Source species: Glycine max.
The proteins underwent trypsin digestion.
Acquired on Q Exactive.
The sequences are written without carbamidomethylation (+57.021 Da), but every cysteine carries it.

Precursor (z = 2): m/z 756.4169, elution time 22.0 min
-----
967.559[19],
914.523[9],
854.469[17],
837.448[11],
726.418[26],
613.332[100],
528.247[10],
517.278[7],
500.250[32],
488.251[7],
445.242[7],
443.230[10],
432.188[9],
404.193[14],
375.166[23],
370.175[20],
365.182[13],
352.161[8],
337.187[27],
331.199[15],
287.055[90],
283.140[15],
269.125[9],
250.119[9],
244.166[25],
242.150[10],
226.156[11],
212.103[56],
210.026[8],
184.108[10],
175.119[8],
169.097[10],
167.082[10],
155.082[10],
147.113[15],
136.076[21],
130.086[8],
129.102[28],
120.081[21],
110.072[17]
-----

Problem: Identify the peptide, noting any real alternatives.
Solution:
* LGPNYLQLPANSPK - 99%

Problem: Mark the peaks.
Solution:
y6+ 613.332
y1-H2O+ 129.102
y7+ 726.418
y2+ 244.166
PNY internal 375.166
immonium Y 136.076
PANS internal 370.175
y9+ 967.559
y8+ 854.469
PAN internal 283.140
y3+ 331.199
y1+ 147.113
b4-NH3+ 365.182
y2-H2O+ 226.156
y8-NH3+ 837.448
b5-NH3+ 528.247
GPNY internal 432.188
GPN internal 269.125
y1-NH3+ 130.086
y4+ 445.242
PNYL internal 488.251

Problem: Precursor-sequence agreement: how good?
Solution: The deviation from the calculated m/z of 756.4145 is +3.2 ppm.

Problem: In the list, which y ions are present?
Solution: y1, y2, y3, y4, y6, y7, y8 and y9.